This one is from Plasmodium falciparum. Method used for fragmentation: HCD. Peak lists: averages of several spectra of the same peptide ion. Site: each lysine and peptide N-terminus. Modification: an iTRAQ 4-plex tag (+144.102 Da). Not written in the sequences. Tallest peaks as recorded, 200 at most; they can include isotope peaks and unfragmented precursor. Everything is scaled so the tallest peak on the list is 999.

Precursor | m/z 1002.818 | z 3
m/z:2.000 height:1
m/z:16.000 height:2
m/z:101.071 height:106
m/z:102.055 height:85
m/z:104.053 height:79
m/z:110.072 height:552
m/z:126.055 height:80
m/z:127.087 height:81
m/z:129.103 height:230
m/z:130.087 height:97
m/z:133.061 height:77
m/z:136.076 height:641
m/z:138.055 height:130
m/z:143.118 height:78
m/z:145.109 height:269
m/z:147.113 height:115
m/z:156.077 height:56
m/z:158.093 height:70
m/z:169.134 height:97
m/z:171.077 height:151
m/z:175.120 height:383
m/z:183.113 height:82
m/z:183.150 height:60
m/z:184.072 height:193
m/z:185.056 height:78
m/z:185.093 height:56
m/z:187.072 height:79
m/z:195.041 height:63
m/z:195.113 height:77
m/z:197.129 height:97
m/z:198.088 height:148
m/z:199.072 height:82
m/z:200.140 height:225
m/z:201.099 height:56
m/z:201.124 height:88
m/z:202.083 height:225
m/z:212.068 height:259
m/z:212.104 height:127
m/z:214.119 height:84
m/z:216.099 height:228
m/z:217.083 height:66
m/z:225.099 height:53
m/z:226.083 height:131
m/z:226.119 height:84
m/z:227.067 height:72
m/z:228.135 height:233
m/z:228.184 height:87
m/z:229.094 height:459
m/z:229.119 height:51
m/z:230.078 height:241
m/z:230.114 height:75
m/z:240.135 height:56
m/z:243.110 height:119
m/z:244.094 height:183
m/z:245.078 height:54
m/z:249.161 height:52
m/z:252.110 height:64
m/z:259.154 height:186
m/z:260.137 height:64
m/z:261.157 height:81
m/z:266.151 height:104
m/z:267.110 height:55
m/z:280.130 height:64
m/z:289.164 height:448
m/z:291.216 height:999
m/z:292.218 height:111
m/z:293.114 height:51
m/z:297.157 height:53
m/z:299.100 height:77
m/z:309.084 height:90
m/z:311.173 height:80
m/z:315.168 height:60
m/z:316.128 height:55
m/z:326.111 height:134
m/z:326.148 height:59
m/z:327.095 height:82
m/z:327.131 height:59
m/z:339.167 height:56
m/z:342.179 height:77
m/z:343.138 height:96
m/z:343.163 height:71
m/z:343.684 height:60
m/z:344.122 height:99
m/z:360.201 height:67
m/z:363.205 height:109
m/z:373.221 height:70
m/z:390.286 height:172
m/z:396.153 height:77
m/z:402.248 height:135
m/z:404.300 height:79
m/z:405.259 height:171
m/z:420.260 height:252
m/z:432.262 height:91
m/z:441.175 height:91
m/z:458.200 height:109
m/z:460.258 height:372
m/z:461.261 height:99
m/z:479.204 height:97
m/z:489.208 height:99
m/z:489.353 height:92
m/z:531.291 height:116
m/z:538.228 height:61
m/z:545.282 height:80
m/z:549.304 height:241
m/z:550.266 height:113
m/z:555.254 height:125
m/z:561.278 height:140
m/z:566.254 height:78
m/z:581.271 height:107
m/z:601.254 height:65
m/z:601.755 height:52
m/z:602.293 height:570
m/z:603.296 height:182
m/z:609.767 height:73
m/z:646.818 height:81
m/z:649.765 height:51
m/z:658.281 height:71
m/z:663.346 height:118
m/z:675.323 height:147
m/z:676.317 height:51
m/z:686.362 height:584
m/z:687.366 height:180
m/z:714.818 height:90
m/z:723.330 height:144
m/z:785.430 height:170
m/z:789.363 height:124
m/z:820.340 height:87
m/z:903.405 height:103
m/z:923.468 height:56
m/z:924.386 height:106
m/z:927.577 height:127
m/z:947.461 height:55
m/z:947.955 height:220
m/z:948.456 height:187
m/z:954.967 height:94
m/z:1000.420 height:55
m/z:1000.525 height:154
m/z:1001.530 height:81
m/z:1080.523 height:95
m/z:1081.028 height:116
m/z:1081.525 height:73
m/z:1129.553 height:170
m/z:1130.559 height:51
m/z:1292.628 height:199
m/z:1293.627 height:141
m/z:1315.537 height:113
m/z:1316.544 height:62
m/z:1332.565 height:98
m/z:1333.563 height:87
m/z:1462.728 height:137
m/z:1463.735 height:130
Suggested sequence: NTSNNNNNNSNIVGIYESQVHEEK
Reliability: 0.99
Modified residues: only the fixed ones | Formula: C118[13C]6H196N38[15N]2O47 | Matched intensity: 37% | Cleavages seen: 16 of 23 | Protein match: Falstatin (ICP, Q8I333) | Residues: 101-124
Fragment matches: 101.071 = imm(Q); 102.055 = imm(E); 110.072 = imm(H); 136.076 = imm(Y); 145.109 = whole tag; 259.154 = b1; 266.151 = y3-H2O++; 291.216 = y1; 292.218 = y1 M+1; 297.157 = internal SNI-H2O; 315.168 = internal SNI; 316.128 = internal SNN; 343.138 = internal NNN; 343.684 = y4++; 360.201 = b2; 396.153 = internal HEE; 402.248 = y2-H2O; 420.260 = y2; 531.291 = y3-H2O; 549.304 = y3; 561.278 = b4; 646.818 = y9++; 675.323 = b5; 676.317 = b5 M+1; 686.362 = y4; 687.366 = y4 M+1; 785.430 = y5; 789.363 = b6; 903.405 = b7; 1000.420 = b8-NH3; 1000.525 = y7; 1001.530 = y7 M+1; 1129.553 = y8; 1130.559 = y8 M+1; 1292.628 = y9; 1293.627 = y9 M+1; 1315.537 = b11-NH3; 1316.544 = b11-NH3 M+1; 1332.565 = b11; 1333.563 = b11 M+1; 1462.728 = y11; 1463.735 = y11 M+1